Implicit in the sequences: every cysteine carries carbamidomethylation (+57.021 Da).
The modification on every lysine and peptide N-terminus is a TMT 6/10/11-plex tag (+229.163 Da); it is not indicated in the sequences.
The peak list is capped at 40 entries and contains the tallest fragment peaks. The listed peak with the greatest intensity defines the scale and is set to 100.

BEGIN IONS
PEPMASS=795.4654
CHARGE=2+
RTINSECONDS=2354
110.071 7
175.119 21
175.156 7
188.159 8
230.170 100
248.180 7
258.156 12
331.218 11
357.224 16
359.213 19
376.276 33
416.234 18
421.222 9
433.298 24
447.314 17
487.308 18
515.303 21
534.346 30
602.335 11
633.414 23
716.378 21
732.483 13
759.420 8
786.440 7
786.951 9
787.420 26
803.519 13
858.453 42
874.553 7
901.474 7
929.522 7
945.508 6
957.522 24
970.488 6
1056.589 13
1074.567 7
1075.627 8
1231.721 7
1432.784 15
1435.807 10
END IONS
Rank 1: EGVSNAAVVSAK
Posterior probability: 99%
Runners-up: none found
Monoisotopic mass: 1588.9190 Da | Error: -1.7 ppm | Share of listed intensity explained: 75% | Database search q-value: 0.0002 | Precursor neutral mass: 1588.916 Da | Order taken from the database: none
What each peak is: 230.17 = tag ion; 331.22 = a1+; 359.21 = b1+; 376.28 = y1+; 416.23 = b2+; 447.31 = y2+; 487.31 = a3+; 515.30 = b3+; 534.35 = y3+; 602.34 = b4+; 633.41 = y4+; 716.38 = b5+; 732.48 = y5+; 759.42 = a6+; 786.95 = p-NH3++; 787.42 = b6+; 803.52 = y6+; 858.45 = b7+; 874.55 = y7+; 929.52 = a8+; 957.52 = b8+; 1056.59 = b9+; 1075.63 = y9+; 1231.72 = y11+

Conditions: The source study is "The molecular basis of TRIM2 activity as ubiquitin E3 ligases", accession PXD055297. The study covers Homo sapiens and Mus musculus. Conditions of this sample: method: TMT isobaric labelling, high pH reversed-phase fractionation, nanoLC-MS/MS DDA; fraction: fraction 10. Digestion enzyme: trypsin. Peptide fragmentation: HCD.